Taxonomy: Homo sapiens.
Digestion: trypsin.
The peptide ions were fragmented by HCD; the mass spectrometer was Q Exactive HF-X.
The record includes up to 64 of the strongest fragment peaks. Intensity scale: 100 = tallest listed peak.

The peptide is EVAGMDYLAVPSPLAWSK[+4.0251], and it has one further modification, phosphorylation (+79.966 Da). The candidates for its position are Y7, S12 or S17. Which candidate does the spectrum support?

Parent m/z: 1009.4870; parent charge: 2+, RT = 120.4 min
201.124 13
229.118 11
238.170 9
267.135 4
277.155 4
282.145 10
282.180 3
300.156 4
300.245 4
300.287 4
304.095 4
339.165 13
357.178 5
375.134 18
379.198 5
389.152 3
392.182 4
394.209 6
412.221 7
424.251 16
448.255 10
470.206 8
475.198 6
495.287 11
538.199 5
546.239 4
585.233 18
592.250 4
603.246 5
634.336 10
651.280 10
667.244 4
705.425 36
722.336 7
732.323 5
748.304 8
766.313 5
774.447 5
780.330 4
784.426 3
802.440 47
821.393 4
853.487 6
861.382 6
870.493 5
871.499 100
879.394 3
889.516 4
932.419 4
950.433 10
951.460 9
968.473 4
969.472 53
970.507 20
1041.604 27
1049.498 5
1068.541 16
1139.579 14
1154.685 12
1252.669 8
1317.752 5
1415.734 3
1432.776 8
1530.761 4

The ion evidence from y(8) at 969.472, y(9) at 1068.541 and y(10) at 1139.579 matches a modified S12 and not a modification on Y7. Putting the modification on S12 matches y(3) at 424.251, y(4) at 495.287 and y(6) at 705.425; putting it on S17 does not. Site = S12; peptide = EVAGMDYLAVPS[+79.9663]PLAWSK[+4.0251].

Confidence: confident
Matched peaks:
201.12 → a(2)
229.12 → b(2)
238.17 → y(2)
277.16 → internal-YL
282.15 → b(3)-H2O
282.18 → internal-PLA
300.16 → b(3)
304.10 → internal-GMD
339.17 → b(4)-H2O
357.18 → b(4)
375.13 → internal-AGMD
392.18 → internal-DYL
424.25 → y(3)
470.21 → b(5)-H2O
475.20 → internal-PS[+79.9663]PL
495.29 → y(4)
585.23 → b(6)-H2O
603.25 → b(6)
705.43 → y(6)
748.30 → b(7)-H2O
766.31 → b(7)
774.45 → y(7)-H3PO4
861.38 → b(8)-H2O
871.50 → y(8)-H3PO4
879.39 → b(8)
932.42 → b(9)-H2O
950.43 → b(9)
951.46 → y(8)-H2O
969.47 → y(8)
1041.60 → y(10)-H3PO4
1049.50 → b(10)
1068.54 → y(9)
1139.58 → y(10)
1154.69 → y(11)-H3PO4
1252.67 → y(11)
1317.75 → y(12)-H3PO4
1415.73 → y(12)
1432.78 → y(13)-H3PO4
1530.76 → y(13)